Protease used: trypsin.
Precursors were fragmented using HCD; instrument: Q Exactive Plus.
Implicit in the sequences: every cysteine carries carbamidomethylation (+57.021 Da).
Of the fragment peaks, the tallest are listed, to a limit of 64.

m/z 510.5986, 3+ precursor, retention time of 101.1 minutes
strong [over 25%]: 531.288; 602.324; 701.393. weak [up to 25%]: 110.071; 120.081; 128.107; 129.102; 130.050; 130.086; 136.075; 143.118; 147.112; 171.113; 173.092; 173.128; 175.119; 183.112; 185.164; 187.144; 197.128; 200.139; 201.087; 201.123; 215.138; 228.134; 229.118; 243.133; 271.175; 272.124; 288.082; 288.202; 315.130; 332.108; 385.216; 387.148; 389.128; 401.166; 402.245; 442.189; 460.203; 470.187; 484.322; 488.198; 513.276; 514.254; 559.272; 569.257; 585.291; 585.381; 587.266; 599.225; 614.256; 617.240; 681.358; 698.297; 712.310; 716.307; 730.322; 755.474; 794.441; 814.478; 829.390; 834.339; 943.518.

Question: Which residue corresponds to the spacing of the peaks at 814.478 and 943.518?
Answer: The difference is 129.040, which corresponds to glutamate (E), residue mass 129.043.

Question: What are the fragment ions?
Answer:
| m/z | ion |
|---|---|
| 143.12 | int VA-CO |
| 171.11 | int VA |
| 173.09 | int AE-CO |
| 173.13 | a2 |
| 175.12 | y1 |
| 183.11 | b2-H2O |
| 200.14 | int NL-CO |
| 201.09 | int AE |
| 201.12 | b2 |
| 215.14 | int EL-CO |
| 228.13 | int NL |
| 229.12 | int VE |
| 243.13 | int EL |
| 271.18 | y2-NH3 |
| 272.12 | int DGV |
| 288.08 | int DDG |
| 288.20 | y2 |
| 315.13 | int AEN |
| 332.11 | int TDD |
| 385.22 | y3-NH3 |
| 387.15 | int DDGV |
| 389.13 | int TDDG |
| 401.17 | int DGVE |
| 402.25 | y3 |
| 460.20 | a5 |
| 470.19 | b5-H2O |
| 488.20 | b5 |
| 513.28 | y4-H2O |
| 531.29 | y4 |
| 559.27 | a6 |
| 569.26 | b6-H2O |
| 587.27 | b6 |
| 602.32 | y5 |
| 698.30 | b7-H2O |
| 701.39 | y6 |
| 716.31 | b7 |
| 814.48 | y7 |
| 829.39 | b8 |
| 943.52 | y8 |

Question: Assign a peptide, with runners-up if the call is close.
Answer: VTDDGVELVAENLR
Probability correct: 99%

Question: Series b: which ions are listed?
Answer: b2, b5, b6, b7 and b8.

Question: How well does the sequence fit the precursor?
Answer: The calculated m/z is 510.5984, so the error is +0.4 ppm.

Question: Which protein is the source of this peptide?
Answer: F-box/LRR-repeat protein 16 (Fbxl16, A2RT62), residues 333 to 346.

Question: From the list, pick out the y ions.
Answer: y1, y2, y3, y4, y5, y6, y7 and y8.